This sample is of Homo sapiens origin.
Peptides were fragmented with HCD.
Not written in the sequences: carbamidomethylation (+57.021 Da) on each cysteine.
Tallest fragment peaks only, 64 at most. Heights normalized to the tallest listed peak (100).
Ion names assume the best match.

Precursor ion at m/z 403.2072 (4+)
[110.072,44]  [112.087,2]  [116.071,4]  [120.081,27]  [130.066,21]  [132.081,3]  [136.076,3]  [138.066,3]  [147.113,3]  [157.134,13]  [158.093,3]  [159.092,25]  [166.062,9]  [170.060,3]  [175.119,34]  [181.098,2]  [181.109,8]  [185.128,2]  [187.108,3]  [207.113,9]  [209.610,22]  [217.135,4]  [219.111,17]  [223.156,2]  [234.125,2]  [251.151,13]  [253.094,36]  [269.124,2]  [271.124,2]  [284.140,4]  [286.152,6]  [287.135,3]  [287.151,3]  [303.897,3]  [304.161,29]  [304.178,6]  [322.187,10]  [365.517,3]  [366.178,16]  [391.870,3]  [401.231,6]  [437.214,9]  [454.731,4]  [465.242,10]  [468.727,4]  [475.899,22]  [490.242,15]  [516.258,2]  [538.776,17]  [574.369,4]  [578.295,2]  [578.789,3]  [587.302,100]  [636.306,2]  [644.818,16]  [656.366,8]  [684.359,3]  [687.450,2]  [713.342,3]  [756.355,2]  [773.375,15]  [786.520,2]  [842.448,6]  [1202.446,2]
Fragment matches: 175.119: y1; 304.161: y2; 490.242: y3; 773.375: y5; 465.242: y6^2+; 538.776: y7^2+; 587.302: y8^2+; 391.870: y8^3+; 644.818: y9^2+; 713.342: y10^2+; 475.899: y10^3+; 185.128: b2; 322.187: b3; 437.214: b4; 219.111: b4^2+; 158.093: y1-17; 286.152: y2-18; 287.135: y2-17; 578.295: y8-18^2+; 578.789: y8-17^2+; 636.306: y9-17^2+; 304.178: b3-18; 516.258: b5-18; 157.134: a2; 223.156: internal IH-28; 251.151: internal IH; 253.094: internal HN(+0.98); 284.140: internal PW; 366.178: internal IHN(+0.98); 401.231: internal PFR; 684.359: internal PFRPW; 110.072: Imm-H; 112.087: Imm-R-17; 120.081: Imm-F; 159.092: Imm-W
Suggested sequence: AIHN(+0.98)PFRPWWER
Estimated probability: 99%
Theoretical neutral mass: 1608.7950 Da
Error: +2.9 ppm
Explained intensity: 78%
Cleavages seen: 9 of 11
Observed mass: 1608.800 Da